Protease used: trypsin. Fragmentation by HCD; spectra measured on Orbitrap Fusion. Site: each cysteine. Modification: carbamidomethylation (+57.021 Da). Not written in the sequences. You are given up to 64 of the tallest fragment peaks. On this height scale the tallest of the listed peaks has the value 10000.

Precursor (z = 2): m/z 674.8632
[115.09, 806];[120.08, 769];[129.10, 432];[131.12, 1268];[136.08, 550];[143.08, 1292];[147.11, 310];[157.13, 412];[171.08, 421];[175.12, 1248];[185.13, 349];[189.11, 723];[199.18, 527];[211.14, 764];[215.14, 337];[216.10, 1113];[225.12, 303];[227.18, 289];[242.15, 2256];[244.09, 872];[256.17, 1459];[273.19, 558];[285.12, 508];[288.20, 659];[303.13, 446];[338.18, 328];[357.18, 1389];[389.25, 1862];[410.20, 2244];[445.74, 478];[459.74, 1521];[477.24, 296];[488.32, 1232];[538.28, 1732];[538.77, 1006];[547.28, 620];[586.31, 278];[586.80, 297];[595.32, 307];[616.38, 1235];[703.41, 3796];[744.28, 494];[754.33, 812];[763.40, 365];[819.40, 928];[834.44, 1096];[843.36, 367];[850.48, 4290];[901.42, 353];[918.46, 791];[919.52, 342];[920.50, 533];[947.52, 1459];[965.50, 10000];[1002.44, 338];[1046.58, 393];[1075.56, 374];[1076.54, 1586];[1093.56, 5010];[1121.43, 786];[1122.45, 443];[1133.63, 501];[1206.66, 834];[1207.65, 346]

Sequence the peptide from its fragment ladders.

The precursor has m/z 674.8632 and charge 2+, which gives a neutral mass of 1347.712 Da.

y series, reading in from the C-terminus, initial value water plus a proton (19.018):
y1 175.12: +156.10 = R
y2 288.20: +113.08 = L/I
y3 389.25: +101.05 = T
y4 488.32: +99.07 = V
y5 616.38: +128.06 = Q
y6 703.41: +87.03 = S
y7 850.48: +147.07 = F
y8 965.50: +115.02 = D
y9 1093.56: +128.06 = Q
Final y -> MH+: 255.16 = a gap, perhaps R + V

b-ion ladder, read starting at the N-terminus, from a single proton (1.007):
b2 143.08: +142.07 = possibly A + A
b3 256.17: +113.09 = L/I

So far the sequence reads (142.07 Da)LQDFSQVTLR, with masses in place of the unread parts. I and L are not distinguished.

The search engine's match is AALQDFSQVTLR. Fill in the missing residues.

142.07: AA, 142.074 by calculation
Calculated mass 1347.715 Da; observed 1347.712 Da.

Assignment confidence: 0.99
Assignments: 175.12 y1, 288.20 y2, 389.25 y3, 488.32 y4, 616.38 y5, 703.41 y6, 850.48 y7, 965.50 y8, 1093.56 y9, 547.28 y9²⁺, 143.08 b2, 256.17 b3, 1075.56 y9-H2O, 1076.54 y9-NH3, 538.28 y9-H2O²⁺, 538.77 y9-NH3²⁺, 115.09 a2, 157.13 internal AL-CO, 185.13 internal AL, 215.14 internal TL, 216.10 internal SQ, 242.15 internal LQ, 244.09 internal QD, 357.18 internal LQD, 120.08 imm. F